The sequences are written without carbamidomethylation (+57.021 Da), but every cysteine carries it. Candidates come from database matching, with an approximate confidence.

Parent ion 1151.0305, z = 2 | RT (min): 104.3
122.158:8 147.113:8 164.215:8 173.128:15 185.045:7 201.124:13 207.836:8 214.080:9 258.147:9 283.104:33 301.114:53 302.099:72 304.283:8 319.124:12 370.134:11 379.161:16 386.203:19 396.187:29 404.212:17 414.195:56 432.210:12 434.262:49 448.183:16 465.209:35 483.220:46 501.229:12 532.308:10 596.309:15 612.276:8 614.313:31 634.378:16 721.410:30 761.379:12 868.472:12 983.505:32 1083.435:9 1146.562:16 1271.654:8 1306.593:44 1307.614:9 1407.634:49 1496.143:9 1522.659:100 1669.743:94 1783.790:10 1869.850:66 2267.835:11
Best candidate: GSSSISLFDTCYDFSSLSTVK
Match probability: 99%
Next best: -
Modifications: only the fixed ones; Chemical formula: C100H153N23O37S; Calculated monoisotopic mass: 2300.0518 Da; Intensity explained: 65%; Bond coverage: 13 of 20; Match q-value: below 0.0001; Measured neutral mass: 2300.046 Da
What each peak is: 147.11 [y1], 173.13 [int. SI-CO], 201.12 [int. SI], 214.08 [b3-H2O], 301.11 [b4-H2O], 319.12 [b4], 404.21 [a5], 414.20 [b5-H2O], 432.21 [b5], 434.26 [y4], 501.23 [b6-H2O], 614.31 [b7-H2O], 634.38 [y6], 721.41 [y7], 761.38 [b8-H2O], 868.47 [y8], 983.51 [y9], 1146.56 [y10], 1306.59 [y11], 1407.63 [y12], 1522.66 [y13], 1669.74 [y14], 1869.85 [y16]

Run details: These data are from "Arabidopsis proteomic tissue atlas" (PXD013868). Sample source (organism): Arabidopsis thaliana. Recorded for this sample: strain: Columbia-0; genotype: wild type. Digestion was done with trypsin. Setup: Q Exactive HF, HCD.